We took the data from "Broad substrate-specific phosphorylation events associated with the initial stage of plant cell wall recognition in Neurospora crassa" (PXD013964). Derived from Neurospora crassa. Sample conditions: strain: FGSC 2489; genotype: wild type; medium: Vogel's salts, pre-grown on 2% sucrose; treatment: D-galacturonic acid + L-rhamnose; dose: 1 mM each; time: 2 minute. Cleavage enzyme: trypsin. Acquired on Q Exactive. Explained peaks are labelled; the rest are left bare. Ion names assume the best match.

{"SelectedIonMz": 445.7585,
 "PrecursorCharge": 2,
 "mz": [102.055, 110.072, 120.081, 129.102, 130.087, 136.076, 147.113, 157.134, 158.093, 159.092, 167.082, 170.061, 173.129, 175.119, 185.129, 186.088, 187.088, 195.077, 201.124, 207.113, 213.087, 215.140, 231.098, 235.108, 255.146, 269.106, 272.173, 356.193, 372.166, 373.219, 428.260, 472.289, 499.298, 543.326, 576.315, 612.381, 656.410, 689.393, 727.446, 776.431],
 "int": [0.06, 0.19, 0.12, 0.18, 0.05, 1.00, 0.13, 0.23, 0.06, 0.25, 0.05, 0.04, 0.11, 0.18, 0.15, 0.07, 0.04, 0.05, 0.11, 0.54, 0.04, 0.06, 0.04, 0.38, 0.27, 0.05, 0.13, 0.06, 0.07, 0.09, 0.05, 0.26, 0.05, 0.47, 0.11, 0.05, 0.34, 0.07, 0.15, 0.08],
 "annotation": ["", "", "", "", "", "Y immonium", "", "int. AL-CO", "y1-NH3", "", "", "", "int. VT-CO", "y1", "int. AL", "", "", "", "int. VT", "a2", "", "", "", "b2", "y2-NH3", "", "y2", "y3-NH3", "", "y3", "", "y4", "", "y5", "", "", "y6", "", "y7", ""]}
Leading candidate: YALAVTPR
ID confidence: confident, 99%
Calculated mass: 889.5022 Da; Precursor error: +0.3 ppm; Matched intensity: 70%; Backbone bonds with an ion: 7 of 7; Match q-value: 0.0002; Protein: Mitochondrial pyruvate carrier (NCU08794, Q7RWX0); Location: 68-75; Taxon: Neurospora crassa; Measured neutral mass: 889.502 Da; Order not shown by the fragments: none